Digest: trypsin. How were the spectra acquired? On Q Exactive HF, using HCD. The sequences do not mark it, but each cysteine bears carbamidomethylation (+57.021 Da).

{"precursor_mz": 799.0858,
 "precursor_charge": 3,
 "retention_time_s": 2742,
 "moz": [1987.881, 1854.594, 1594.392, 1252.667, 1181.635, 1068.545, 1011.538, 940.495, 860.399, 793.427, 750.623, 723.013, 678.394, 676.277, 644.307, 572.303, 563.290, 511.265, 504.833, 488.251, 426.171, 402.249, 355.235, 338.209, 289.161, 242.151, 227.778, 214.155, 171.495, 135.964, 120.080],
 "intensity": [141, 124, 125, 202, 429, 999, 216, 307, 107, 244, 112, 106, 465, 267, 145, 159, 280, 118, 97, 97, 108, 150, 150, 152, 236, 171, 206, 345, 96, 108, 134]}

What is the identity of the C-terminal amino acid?
That is asparagine (N).

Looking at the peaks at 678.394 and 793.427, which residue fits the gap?
The observed gap, 115.033, agrees with the residue mass of aspartate (D), 115.027.

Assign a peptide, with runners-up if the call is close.
  QIIISMGSGANAALGAFDYLIRN [confident]

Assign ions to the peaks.
1068.545 y9
678.394 y5
1181.635 y10
214.155 a2
940.495 y7
793.427 y6
289.161 y2
1011.538 y8
1252.667 y11
242.151 b2
338.209 b3-NH3
402.249 y3
355.235 b3
120.080 imm(F)

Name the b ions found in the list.
b2 and b3.

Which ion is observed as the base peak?
The peak at m/z 1068.545 is y9: the last 9 residues (GAFDYLIRN), charge 1+.